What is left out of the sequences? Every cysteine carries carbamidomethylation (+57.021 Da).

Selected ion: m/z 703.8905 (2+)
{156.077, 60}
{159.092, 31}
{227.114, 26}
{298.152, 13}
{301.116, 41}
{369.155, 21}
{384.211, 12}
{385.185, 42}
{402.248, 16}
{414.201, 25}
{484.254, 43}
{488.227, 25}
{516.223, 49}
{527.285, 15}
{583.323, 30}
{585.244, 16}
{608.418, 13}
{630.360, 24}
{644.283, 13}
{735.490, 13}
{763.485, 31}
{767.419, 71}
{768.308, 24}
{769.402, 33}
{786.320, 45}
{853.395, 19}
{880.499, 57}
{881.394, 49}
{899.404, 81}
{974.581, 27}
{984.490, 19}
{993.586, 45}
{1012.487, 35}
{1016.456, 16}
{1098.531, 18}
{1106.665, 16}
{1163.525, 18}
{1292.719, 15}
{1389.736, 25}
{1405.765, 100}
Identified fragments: 301.116 is b3; 384.211 is y6++; 402.248 is y3; 414.201 is b4; 527.285 is b5; 630.360 is y5; 767.419 is y6; 880.499 is y7; 993.586 is y8; 1106.665 is y9
Interpretation: DGQLLIHLDLNR 99%
Theoretical neutral mass: 1405.7678 Da | Mass error: -0.9 ppm | Taxon: Mus musculus | Precursor neutral mass: 1405.766 Da

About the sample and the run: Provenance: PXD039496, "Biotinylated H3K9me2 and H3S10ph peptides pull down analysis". The sample comes from Mus musculus. Sample conditions: strain: EGFP-SSC cell line; material: spermatogonial stem cell lysate; time: 48 h differentiation co-culture; extract: biotin-streptavidin peptide pull-down, on-bead digest. Protease for the digest: trypsin. Measurements were performed with Orbitrap Fusion Lumos as the instrument. Charge deconvolution was applied to those fragments whose charge was readable.